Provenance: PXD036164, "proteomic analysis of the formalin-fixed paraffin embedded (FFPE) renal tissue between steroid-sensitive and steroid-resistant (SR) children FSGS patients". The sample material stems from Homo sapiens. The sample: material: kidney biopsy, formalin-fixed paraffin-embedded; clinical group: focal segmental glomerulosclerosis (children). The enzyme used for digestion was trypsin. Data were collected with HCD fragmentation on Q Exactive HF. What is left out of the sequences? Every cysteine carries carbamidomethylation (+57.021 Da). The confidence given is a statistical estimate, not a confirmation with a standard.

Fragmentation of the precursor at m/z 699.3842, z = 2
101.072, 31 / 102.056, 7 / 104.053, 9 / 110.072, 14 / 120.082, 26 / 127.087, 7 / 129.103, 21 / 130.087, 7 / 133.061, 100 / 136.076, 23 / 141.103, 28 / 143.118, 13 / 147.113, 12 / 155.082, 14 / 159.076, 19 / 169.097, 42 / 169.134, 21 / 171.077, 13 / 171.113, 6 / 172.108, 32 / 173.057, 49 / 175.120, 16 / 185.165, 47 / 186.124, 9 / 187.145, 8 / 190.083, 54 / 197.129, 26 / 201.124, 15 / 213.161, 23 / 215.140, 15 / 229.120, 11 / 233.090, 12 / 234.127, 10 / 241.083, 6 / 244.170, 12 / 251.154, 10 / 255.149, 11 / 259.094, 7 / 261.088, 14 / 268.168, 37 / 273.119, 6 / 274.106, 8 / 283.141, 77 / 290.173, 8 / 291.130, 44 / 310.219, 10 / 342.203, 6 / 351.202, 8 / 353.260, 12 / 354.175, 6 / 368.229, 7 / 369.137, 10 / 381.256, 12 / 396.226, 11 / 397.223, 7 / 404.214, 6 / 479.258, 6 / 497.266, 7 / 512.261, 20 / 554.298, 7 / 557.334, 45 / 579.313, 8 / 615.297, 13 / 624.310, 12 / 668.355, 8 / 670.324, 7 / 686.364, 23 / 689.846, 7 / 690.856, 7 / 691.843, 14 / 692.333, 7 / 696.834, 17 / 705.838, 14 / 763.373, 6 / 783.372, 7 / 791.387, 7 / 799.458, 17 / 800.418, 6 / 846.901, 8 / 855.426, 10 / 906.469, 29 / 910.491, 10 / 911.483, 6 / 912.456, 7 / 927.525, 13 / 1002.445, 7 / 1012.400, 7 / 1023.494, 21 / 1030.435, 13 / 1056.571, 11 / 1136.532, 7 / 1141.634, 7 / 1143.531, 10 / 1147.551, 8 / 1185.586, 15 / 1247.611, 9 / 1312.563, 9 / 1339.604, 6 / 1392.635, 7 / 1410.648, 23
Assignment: VIEEQLEPAVE[Methyl]K
Estimated confidence: 90%
Mods: methylation on E11
Mass error: +6.4 ppm
Intensity explained: 19%
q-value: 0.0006
Source protein: Leucine-rich PPR motif-containing protein, mitochondrial (LRPPRC, P42704)
Species: Homo sapiens
Neutral mass: 1396.754 Da
Order not shown by the fragments: V1-I2, P8-V10
Fragment annotation:
- a2, 185.165
- y5, 557.334
- Imm-Q, 101.072
- y6, 686.364
- b2, 213.161
- y1-H2O, 129.103
- y7, 799.458
- y10, 1185.586
- y8, 927.525
- y1, 147.113
- y9, 1056.571
- y8-NH3, 910.491
- y6-H2O, 668.355
- y2, 290.173
- Imm-E, 102.056
- y1-NH3, 130.087
- b3, 342.203